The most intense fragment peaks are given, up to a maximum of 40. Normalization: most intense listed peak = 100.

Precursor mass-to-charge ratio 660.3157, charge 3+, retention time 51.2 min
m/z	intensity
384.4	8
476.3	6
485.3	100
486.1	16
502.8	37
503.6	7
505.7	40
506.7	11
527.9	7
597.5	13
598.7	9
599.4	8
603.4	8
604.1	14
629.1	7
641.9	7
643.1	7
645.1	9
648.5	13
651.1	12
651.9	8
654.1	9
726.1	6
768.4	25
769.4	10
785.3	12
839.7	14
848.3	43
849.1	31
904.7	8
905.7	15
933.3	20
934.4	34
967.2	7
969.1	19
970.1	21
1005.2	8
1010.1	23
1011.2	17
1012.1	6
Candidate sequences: {"LGIC(+57.02)GEHGGEPSSVAFFSK": "99%"}
Modified residues: carbamidomethylation on C4
Precursor error: -0.1 ppm
Share of listed intensity explained: 52%
Cleavages seen: 7 of 18
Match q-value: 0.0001
Neutral mass: 1977.925 Da
Order taken from the database: G5-E10, P11-S12, S13-A15, F16-K19
Identified fragments: 485.3 y9++, 848.3 y16++, 505.7 b10++, 768.4 y15++, 1010.1 b10, 933.3 y18++, 969.1 y9, 1011.2 b10 isotope, 597.5 b12++ or y12-H2O++, 785.3 y7, 654.1 prec-H2O+++, 904.7 y17++, 603.4 y17+++, 527.9 y4, 726.1 b15++

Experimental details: The digesting enzyme was trypsin. Frag. method: CID. Fragments were measured at unit resolution, so match them within 0.5 m/z.